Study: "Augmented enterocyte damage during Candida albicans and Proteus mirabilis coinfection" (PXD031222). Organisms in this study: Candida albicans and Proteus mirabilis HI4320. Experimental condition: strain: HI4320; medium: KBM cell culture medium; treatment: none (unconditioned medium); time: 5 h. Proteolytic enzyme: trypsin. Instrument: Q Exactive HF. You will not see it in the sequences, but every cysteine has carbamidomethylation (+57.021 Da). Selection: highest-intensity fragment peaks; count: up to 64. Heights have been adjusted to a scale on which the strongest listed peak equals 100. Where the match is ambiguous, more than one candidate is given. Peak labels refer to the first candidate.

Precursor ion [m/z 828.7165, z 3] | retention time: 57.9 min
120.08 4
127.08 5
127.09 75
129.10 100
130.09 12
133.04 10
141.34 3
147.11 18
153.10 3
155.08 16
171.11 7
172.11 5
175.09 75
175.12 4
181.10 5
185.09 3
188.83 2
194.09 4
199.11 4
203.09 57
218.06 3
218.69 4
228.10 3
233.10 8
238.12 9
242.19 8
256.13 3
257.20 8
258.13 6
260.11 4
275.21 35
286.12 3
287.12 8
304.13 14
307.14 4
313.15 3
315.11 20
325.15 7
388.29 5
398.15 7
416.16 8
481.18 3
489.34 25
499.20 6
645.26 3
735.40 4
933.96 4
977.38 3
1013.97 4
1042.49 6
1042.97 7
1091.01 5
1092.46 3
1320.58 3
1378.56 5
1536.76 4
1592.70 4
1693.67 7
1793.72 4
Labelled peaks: y1+ +K at 147.11, y2+ +K at 275.21, y3+ +L at 388.29, y4+ +T at 489.34, y6+ +MD at 735.40, y13+ at 1536.76, y16++ +TTQ at 933.96, y17++ +C at 1013.97, y18++ +G at 1042.49, y19++ +P at 1091.01, b2+ +AM at 203.09, b3+ +T at 304.13, y1-H2O+ at 129.10, y1-NH3+ at 130.09, y2-H2O+ at 257.20, b3-H2O+ at 286.12, a2+ at 175.09, int TPG-H2O at 238.12, int TPG at 256.13, int PGC at 315.11, int TPGC at 416.16, int PGCTTQ at 645.26, immonium C(cam) at 133.04
Sequence: AMTPGCTTQACGLRDEMDTLKK (confidence 99%)
Mods: only the fixed ones | Theoretical neutral mass: 2483.1277 Da | Matched intensity: 63% | Cleavages seen: 11 of 21 | Source protein: thioredoxin-dependent peroxiredoxin (bcp, B4EY80) | Location: 41-62 | Neutral mass: 2483.128 Da | Residues the ladder does not order: A1-M2, T7-Q9, A10-E16, M17-D18